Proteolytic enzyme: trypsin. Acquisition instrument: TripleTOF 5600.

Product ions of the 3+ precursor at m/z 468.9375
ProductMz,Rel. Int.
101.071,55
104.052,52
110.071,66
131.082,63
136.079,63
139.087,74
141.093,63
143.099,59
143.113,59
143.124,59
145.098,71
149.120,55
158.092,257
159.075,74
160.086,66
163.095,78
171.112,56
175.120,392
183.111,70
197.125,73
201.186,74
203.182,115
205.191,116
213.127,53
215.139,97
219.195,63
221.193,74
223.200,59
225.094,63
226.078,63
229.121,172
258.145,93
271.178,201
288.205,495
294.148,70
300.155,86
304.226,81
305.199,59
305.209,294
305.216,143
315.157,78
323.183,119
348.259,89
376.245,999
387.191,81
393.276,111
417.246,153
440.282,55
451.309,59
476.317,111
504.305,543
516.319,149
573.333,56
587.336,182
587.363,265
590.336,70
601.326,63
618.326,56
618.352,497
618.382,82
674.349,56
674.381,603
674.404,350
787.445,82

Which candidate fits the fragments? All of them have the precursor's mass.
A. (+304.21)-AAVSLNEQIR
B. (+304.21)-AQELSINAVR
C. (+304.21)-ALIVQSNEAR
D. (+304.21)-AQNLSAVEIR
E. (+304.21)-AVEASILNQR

Answer: D

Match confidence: 99%
Peaks accounted for:
- b1, 376.245
- y6, 674.381
- b2, 504.305
- b3, 618.352
- y2, 288.205
- y1, 175.120
- y5, 587.363
- y1-NH3, 158.092
- y2-NH3, 271.178
- int(VE), 229.121
- y3, 417.246
- y4, 516.319
- a2, 476.317
- int(SAV), 258.145
- a1, 348.259
- int(AVE), 300.155
- int(SAVE), 387.191
- int(SA), 159.075
- int(SA-CO), 131.082
- b3-NH3, 601.326
- int(AV), 171.112
- Q immonium, 101.071